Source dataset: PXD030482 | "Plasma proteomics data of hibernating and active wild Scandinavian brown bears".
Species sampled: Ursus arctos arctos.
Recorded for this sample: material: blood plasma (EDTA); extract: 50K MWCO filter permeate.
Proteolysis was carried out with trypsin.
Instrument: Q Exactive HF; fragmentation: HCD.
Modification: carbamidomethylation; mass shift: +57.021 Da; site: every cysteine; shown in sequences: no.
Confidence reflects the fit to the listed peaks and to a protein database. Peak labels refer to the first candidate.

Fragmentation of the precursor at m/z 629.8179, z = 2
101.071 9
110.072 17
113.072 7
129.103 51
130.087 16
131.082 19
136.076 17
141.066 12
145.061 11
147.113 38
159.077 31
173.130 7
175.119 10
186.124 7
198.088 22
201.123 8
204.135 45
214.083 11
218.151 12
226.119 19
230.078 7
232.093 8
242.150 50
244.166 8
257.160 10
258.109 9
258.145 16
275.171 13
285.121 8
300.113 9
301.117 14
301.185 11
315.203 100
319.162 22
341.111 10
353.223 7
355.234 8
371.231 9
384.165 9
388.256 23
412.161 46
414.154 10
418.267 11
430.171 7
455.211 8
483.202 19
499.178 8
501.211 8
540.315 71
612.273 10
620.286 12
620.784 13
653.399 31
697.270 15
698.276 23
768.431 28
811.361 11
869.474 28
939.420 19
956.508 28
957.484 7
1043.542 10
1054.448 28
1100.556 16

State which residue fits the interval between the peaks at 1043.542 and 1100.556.
The gap amounts to 57.014; the matching residue is glycine (G) at residue mass 57.021.

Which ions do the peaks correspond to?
{"147.113": "y1", "218.151": "y2", "315.203": "y3", "540.315": "y5", "653.399": "y6", "768.431": "y7", "869.474": "y8", "956.508": "y9", "1043.542": "y10", "1100.556": "y11", "159.077": "b2", "129.103": "y1-18", "130.087": "y1-17", "201.123": "y2-17", "141.066": "b2-18", "198.088": "b3-18", "285.121": "b4-18", "131.082": "a2", "145.061": "int. SG", "214.083": "int. SGS-18", "226.119": "int. PQ", "232.093": "int. SGS", "101.071": "imm(Q)"}

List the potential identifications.
1) ASGSSTDLPQPAK, firm, 99%